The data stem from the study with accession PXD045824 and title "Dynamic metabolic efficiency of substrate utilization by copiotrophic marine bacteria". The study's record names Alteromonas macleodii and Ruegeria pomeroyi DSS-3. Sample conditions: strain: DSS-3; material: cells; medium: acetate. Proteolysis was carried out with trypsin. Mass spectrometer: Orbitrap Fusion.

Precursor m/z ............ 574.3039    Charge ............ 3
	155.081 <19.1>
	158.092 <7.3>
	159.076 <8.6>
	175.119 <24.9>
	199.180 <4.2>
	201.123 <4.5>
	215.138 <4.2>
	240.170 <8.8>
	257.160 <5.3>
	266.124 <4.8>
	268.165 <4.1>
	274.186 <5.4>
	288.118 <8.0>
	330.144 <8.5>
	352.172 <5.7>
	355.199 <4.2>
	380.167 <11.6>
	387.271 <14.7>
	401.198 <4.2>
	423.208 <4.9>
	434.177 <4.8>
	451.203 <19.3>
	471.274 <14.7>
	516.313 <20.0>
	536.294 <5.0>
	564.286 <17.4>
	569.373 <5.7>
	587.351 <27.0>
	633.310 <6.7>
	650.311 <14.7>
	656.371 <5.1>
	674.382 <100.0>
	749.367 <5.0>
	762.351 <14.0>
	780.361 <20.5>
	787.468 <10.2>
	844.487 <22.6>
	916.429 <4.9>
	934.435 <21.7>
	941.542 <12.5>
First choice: NAGHALSEPGISAELVR (0.99)
Modified residues: none; Matched intensity: 89%; Cleavages seen: 12 of 16; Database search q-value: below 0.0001; Protein: Proline iminopeptidase (pip, Q5LWK9); Protein's organism: Ruegeria pomeroyi; Measured neutral mass: 1719.890 Da; Stretches of unproven order: N1-H4, S7-E8
Fragment annotation: 155.08 [int(PG)] | 158.09 [a2] | 159.08 [int(SA)] | 175.12 [y1] | 201.12 [int(LS)] | 257.16 [y2-17] | 266.12 [int(AGH)] | 268.17 [int(PGI)] | 274.19 [y2] | 288.12 [int(SAE)] | 352.17 [a4] | 355.20 [int(PGIS)] | 380.17 [b4] | 387.27 [y3] | 423.21 [a5] | 434.18 [b5-17] | 451.20 [b5] | 471.27 [y9^2] | 516.31 [y4] | 536.29 [a6] | 564.29 [b6] | 587.35 [y5] | 633.31 [b7-18] | 656.37 [y6-18] | 674.38 [y6] | 762.35 [b8-18] | 780.36 [b8] | 787.47 [y7] | 844.49 [y8] | 916.43 [b10-18] | 934.44 [b10] | 941.54 [y9]